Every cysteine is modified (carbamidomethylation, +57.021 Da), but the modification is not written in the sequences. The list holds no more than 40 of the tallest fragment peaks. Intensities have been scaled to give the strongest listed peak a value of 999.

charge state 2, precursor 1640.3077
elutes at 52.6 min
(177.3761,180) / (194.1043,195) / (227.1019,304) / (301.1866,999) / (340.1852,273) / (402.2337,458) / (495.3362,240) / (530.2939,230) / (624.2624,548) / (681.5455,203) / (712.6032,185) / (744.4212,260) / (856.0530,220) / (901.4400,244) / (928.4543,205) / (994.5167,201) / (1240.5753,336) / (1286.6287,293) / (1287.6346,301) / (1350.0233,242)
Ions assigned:
| m/z | ion |
|---|---|
| 301.1866 | y(3) |
| 402.2337 | y(4) |
| 530.2939 | y(5) |
| 744.4212 | y(7) |
| 994.5167 | y(9) |
| 1286.6287 | y(11) |
| 901.4400 | b(9) |
| 624.2624 | b(7)-NH3 |
| 1240.5753 | b(12)-NH3 |
| 227.1019 | int. PE |
| 340.1852 | int. PEI |
| 1287.6346 | y(11)+i |
Match: QATGGPEIFENINPNVVNVYESYTLQTPGK (60%) or none of these (40%)

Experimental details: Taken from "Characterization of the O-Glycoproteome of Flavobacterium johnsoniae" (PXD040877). The sample is from Flavobacterium johnsoniae UW101. Sample details: strain: UW101; extract: SDS-PAGE gel bands, trypsin digest. Cleaved with trypsin. Analysis was carried out on Orbitrap Fusion Lumos.